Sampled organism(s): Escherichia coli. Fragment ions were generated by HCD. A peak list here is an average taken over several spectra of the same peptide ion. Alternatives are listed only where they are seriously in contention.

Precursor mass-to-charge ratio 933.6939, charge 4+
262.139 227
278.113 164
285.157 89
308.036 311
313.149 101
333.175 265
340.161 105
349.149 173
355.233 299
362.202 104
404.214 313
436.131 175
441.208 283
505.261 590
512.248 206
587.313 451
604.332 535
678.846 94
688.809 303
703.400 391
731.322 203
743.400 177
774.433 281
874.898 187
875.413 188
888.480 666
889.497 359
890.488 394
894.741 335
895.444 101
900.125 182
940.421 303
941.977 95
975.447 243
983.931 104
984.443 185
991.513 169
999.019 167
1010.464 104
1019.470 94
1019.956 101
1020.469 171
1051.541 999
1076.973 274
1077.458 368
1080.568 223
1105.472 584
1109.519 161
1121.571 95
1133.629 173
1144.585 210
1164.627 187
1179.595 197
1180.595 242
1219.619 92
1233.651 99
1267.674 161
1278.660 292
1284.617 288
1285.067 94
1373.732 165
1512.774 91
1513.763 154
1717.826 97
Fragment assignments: y2 262.139, internal-YN 278.113, internal-NAV 285.157, y3 333.175, internal-YNA 349.149, y4 404.214, y5 505.261, y6-NH3 587.313, y6 604.332, b12++ 688.809, y7 703.400, y8 774.433, b16++ 874.898, b16++ M+1 875.413, y9 888.480, y9 M+1 889.497, y9 M+2 890.488, b17++ 940.421, b18-NH3++ 975.447, b18++ 983.931, b9-H2O 984.443, b28+++ 1010.464, b19++ 1019.470, b19++ M+1 1019.956, b19++ M+2 1020.469, y10 1051.541, b20++ 1076.973, b20++ M+1 1077.458, b21++ 1105.472, y11 1164.627, y12 1278.660
Putative peptide: C[Carbamidomethyl]DKPVVM[Oxidation]VGAM[Oxidation]RPSTSMSADGPFNLYNAVVTAADK [90%]; else C[Carbamidomethyl]DKPVVM[Oxidation]VGAMRPSTSM[Oxidation]SADGPFNLYNAVVTAADK [5%]
Molecular formula: C158H255N43O53S4
Share of listed intensity explained: 63%
Taxon: Escherichia coli
Order not fixed by the main ion series: C1-R12, P13-S16, P22-F23, D34-K35